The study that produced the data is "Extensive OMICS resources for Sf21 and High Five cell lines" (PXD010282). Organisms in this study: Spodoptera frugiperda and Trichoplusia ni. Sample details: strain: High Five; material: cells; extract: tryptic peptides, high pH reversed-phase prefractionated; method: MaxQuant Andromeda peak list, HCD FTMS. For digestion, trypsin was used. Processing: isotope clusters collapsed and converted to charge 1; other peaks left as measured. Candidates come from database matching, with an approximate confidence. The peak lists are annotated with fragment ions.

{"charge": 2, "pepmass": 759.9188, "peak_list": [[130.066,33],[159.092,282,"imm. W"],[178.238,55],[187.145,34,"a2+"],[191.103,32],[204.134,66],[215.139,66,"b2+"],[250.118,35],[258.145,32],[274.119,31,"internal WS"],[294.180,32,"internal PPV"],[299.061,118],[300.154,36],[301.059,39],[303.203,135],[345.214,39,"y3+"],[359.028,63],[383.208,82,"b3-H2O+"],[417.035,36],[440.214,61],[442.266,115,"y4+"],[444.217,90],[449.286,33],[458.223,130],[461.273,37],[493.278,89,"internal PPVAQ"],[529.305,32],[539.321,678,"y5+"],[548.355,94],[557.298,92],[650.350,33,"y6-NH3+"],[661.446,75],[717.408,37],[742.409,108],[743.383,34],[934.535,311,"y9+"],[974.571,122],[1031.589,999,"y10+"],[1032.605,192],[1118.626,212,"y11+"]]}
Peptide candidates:
  LTWSPPVAQPPPTK	99%
Formula: C72H111N17O19
Calculated monoisotopic mass: 1517.8242 Da
Error: -0.8 ppm
Cleavages seen: 7 of 13
Observed mass: 1517.823 Da
Stretches of unproven order: L1-T2, P6-Q9, P12-K14